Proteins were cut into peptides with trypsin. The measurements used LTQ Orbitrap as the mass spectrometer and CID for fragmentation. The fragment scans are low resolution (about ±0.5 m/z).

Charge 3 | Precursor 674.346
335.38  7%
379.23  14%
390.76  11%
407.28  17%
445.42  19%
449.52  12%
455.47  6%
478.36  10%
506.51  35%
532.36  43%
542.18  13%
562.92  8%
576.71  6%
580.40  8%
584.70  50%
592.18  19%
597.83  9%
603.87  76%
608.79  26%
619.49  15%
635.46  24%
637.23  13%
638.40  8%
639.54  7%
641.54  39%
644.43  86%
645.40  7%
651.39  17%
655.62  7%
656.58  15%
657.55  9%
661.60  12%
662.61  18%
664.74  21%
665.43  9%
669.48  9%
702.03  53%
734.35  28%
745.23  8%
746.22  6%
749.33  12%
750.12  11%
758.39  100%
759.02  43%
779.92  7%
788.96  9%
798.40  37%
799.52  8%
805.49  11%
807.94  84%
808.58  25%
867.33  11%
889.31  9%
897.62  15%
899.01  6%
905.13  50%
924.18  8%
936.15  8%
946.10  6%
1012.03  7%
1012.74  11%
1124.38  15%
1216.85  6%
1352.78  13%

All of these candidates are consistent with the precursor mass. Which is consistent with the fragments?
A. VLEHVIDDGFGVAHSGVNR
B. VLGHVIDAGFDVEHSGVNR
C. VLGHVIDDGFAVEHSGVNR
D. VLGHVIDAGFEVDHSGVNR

VLGHVIDAGFDVEHSGVNR, option B.

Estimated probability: 99%
Peak identities: y14++ (758.39), y12++ (644.43), y15++ (807.94), y17+++ (603.87), y13++ (702.03), y16+++ (584.70), y17++ (905.13), y5 (532.36), y18+++ (641.54), y7 (798.40), b5 (506.51), b7 (734.35), y11++ (608.79), y12-H2O++ or y18-H2O+++ (635.46), y4 (445.42), y6-H2O (651.39), b4 (407.28), y8 (897.62), b6 (619.49), a4 (379.23), b13 (1352.78), y8++ (449.52), y9 (1012.74), b17++ (867.33), b8 (805.49), a5 (478.36), y6 (669.48), b15++ (788.96), b18++ (924.18), b11++ (562.92), y7 isotope (799.52), y10++ (580.40), y6++ (335.38), b15-H2O++ (779.92), y11 (1216.85)